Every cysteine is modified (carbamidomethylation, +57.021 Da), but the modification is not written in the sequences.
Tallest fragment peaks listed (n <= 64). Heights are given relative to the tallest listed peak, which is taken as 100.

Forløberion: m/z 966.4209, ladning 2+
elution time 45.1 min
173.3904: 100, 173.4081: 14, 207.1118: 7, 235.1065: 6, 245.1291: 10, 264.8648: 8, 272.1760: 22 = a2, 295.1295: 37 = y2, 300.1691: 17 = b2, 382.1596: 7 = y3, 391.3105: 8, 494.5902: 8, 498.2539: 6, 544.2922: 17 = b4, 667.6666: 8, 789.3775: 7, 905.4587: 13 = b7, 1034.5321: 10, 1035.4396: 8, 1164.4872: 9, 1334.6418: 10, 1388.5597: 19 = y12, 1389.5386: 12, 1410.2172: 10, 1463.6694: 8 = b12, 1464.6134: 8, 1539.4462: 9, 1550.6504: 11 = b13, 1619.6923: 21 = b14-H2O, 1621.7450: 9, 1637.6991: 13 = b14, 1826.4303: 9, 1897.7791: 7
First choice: WIPFPTYQEGDESSFE
P(correct): 0.90
Elemental formula: C90H118N18O30 | Monoisotopic mass: 1930.8261 Da | Precursor mass error: +0.6 ppm | Matched intensity: 39% | Protein match: Polyribonucleotide nucleotidyltransferase (pnp, A0A0D8FYI0) | Taxon: Ferrimicrobium acidiphilum

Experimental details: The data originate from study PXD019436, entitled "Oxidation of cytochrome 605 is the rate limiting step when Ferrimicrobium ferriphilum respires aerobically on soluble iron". Origin (species): Ferrimicrobium acidiphilum DSM 19497. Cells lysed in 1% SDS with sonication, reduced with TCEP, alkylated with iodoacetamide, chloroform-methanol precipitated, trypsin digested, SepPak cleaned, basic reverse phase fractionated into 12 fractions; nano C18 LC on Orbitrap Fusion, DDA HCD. Recorded for this sample: run type: fraction series; strain: DSM 19497; material: cells; fraction: basic reverse phase fraction 11. Digestion was done with trypsin. These are HCD spectra acquired on Orbitrap Fusion.